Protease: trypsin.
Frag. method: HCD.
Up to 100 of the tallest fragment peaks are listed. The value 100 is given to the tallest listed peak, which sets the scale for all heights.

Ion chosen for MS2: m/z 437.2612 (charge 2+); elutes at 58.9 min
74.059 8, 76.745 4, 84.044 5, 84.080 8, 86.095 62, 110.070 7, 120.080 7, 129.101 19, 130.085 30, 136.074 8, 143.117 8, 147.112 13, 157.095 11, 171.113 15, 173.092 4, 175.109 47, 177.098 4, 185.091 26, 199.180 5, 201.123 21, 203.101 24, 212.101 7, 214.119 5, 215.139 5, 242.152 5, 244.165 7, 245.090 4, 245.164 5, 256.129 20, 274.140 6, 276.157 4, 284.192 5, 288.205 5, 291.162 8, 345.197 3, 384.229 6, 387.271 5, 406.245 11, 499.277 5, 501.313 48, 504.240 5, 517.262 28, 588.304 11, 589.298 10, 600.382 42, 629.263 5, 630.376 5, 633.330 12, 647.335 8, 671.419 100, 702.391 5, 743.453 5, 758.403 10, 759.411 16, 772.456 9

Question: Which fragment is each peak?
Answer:
y6 671.419
Imm-L/I 86.095
y4 501.313
a2 175.109
y5 600.382
b2-H2O 185.091
b2 203.101
b3-H2O 256.129
AV internal 171.113
AV-CO internal 143.117
a1 74.059
b3 274.140
VN internal 214.119
y3 387.271
y2 288.205
TA internal 173.092

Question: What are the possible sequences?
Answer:
1. TTAVNVIR (prob. 0.99)

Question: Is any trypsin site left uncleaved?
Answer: Missed cleavages: none.

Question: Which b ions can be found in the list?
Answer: b2 and b3.

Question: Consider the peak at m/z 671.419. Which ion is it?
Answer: You are looking at y6 at m/z 671.419, which corresponds to the last 6 residues (AVNVIR), charge 1+.